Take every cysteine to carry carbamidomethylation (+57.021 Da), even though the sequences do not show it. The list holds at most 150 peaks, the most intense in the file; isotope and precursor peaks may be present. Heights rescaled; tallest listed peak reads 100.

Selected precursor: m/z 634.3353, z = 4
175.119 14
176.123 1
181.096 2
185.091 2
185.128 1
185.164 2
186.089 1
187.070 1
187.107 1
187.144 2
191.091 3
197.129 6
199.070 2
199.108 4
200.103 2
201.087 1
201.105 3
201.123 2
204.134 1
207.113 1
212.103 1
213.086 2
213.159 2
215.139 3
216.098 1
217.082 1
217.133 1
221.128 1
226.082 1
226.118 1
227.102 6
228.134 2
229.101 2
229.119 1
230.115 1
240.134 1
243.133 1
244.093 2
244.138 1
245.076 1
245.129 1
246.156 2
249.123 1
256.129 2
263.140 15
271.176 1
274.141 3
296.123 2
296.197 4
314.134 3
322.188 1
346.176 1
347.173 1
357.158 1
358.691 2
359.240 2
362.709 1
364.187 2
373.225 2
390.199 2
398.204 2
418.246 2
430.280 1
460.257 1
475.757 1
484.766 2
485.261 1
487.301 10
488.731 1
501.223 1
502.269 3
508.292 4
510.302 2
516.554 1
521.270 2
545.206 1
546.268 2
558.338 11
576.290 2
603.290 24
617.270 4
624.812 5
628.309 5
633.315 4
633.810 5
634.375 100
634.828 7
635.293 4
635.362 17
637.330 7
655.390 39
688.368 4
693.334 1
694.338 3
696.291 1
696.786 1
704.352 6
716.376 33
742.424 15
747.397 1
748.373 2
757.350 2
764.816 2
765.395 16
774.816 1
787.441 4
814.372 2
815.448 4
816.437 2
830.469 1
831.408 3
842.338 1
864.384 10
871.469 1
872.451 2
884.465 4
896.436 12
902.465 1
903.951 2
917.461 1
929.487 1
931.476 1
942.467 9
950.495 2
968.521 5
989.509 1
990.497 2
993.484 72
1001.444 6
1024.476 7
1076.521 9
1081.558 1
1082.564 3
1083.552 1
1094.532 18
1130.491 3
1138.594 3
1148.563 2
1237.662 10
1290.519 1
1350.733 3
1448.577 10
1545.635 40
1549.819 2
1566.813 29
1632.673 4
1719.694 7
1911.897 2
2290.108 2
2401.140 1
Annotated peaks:
y1: 175.119
y3: 359.240
y4: 430.280
y5: 487.301
y6: 558.338
y7: 655.390
y8: 742.424
y9: 871.469
y10: 968.521
y10^2+: 484.766
y11: 1083.552
b6: 628.309
b7: 757.350
b8: 814.372
b9: 942.467
b10^3+: 347.173
b11: 1138.594
b12: 1237.662
b13: 1350.733
b15: 1566.813
y2-NH3: 271.176
y8-H2O^2+: 362.709
y10-H2O^2+: 475.757
b18-H2O^2+: 931.476
AGA internal: 200.103
EGG-H2O internal: 226.082
PAG internal: 226.118
EGG internal: 244.093
SPA internal: 256.129
TDP-H2O internal: 296.123
PVV internal: 296.197
TDP internal: 314.134
y1 iso1: 176.123
Putative peptide: LREGGDEGKPVVLTDPESPAGAAIR
Conf.: almost certain, 99%
Mods: none
Calculated monoisotopic mass: 2533.3136 Da
Mass error: -0.6 ppm
Share of listed intensity explained: 23%
Cleavages seen: 18 of 24
Species: Streptomyces rimosus

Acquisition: The analysed material came from Streptomyces rimosus subsp. rimosus. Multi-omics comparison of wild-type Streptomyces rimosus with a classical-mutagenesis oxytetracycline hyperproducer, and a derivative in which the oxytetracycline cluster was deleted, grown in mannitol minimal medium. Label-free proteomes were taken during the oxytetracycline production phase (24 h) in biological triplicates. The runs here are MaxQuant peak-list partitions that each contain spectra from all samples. Sample conditions: material: cells. Cleaved with trypsin. Acquired on Q Exactive HF. Where isotope peaks gave a fragment's charge, it was converted to its singly charged m/z.